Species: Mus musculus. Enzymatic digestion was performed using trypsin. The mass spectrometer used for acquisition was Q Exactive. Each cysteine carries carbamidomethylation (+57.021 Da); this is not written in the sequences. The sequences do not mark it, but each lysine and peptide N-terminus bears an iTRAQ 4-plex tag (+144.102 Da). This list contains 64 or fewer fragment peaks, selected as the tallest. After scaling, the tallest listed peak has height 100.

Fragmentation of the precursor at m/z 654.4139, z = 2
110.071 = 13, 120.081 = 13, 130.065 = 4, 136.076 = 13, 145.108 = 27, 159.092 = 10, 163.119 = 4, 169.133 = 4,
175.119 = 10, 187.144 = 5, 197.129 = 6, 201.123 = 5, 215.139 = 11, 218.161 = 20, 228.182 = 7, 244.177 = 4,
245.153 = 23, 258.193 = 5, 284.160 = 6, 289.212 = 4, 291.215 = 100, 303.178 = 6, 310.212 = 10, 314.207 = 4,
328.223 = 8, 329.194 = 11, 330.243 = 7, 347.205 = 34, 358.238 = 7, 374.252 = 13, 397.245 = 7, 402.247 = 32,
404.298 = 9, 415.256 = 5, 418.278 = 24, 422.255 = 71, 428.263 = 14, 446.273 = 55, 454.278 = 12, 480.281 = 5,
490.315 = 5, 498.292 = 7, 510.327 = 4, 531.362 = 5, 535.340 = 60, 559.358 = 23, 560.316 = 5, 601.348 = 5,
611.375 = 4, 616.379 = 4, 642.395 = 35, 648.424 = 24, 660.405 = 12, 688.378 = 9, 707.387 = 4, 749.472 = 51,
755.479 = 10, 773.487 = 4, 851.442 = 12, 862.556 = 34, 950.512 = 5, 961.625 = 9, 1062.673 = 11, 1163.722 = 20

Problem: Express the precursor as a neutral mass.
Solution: The expression (m/z − 1.00728) × 2 evaluates to 1306.813 Da.

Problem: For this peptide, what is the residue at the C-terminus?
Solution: Lysine (K).

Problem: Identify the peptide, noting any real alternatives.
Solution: TTVITILMK
ID confidence: 0.99

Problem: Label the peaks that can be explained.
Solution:
m/z 145.11: whole tag
m/z 187.14: int(IT-28)
m/z 197.13: int(IT-18)
m/z 201.12: int(TV)
m/z 215.14: int(IT)
m/z 218.16: a1
m/z 291.22: y1
m/z 310.21: int(ITI-18)
m/z 314.21: int(TVI)
m/z 328.22: int(ITI)
m/z 329.19: b2-18
m/z 347.21: b2
m/z 415.26: int(TVIT)
m/z 418.28: a3
m/z 422.26: y2
m/z 428.26: b3-18
m/z 446.27: b3
m/z 531.36: a4
m/z 535.34: y3
m/z 559.36: b4
m/z 642.40: b5-18
m/z 648.42: y4
m/z 660.41: b5
m/z 749.47: y5
m/z 755.48: b6-18
m/z 773.49: b6
m/z 862.56: y6
m/z 961.63: y7
m/z 1062.67: y8

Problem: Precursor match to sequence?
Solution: Calc. m/z 654.4142, error -0.4 ppm.